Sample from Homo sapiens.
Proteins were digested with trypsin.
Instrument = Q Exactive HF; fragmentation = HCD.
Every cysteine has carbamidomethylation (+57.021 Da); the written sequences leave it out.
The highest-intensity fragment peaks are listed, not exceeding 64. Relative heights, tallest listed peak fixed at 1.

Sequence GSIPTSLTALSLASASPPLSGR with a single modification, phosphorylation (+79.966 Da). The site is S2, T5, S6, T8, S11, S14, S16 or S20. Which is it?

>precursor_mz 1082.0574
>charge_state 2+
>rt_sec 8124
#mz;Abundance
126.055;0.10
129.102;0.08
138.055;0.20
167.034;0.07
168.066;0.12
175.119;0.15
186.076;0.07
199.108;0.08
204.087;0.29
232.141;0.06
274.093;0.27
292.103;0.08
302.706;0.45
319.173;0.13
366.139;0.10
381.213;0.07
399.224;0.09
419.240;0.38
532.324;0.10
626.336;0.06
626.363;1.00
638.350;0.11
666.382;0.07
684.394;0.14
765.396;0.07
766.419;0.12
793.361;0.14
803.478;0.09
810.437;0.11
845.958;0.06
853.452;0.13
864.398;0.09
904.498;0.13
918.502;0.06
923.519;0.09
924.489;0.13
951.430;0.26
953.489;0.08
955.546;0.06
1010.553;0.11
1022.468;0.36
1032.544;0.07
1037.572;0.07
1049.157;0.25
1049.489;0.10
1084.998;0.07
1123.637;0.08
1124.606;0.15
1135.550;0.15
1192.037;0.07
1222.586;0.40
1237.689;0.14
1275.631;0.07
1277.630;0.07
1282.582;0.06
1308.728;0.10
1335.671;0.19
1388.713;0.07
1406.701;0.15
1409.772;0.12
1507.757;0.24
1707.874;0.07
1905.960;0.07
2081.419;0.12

The ion evidence from y7 at 793.361 and y8 at 864.398 matches a modified S16 and not a modification on S14. y3 at 319.173 and y6 at 626.363 will fit S16 but will not fit S20. S16 fits y9 at 951.430, y10 at 1022.468 and y11 at 1135.550; the alternative, S11, fails to. Assigned site S16: GSIPTSLTALSLASAS[+79.9663]PPLSGR.

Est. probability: 0.99
Explained peaks: 175.119 y1, 232.141 y2, 319.173 y3, 626.363 y6, 793.361 y7, 864.398 y8, 951.430 y9, 1022.468 y10, 1135.550 y11, 1222.586 y12, 1335.671 y13, 1406.701 y14, 1507.757 y15, 1707.874 y17, 1905.960 y19, 953.489 y19^2, 766.419 y8-98, 853.452 y9-98, 924.489 y10-98, 1037.572 y11-98, 1124.606 y12-98, 1237.689 y13-98, 1308.728 y14-98, 1409.772 y15-98, 904.498 y19-98^2, 638.350 b7-18, 810.437 b9-18, 923.519 b10-18, 1010.553 b11-18, 1123.637 b12-18, 199.108 internal PT, 399.224 internal SIPT